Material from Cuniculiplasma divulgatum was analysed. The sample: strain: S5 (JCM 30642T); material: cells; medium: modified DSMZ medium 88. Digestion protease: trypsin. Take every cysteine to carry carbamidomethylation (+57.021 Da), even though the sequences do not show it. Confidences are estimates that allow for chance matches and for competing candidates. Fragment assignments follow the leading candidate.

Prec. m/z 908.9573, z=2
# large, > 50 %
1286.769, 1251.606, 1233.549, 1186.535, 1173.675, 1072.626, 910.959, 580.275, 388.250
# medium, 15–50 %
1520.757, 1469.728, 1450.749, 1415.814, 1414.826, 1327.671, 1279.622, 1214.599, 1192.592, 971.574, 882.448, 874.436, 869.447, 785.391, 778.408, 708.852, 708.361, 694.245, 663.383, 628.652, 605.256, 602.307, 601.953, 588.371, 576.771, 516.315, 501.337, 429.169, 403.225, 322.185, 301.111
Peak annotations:
y3 +VER: 403.23
y4 +I: 516.32
y5 +F: 663.38
y6 +D: 778.41
y10: 1192.59
y11 +S: 1279.62
y14 +AGL: 1520.76
ID: APQAGLSGEDIDFIVER [0.90]
PTMs: none
Theoretical neutral mass: 1815.9003 Da
Mass error: -0.1 ppm
Share of listed intensity explained: 13%
Backbone bonds with an ion: 7 of 16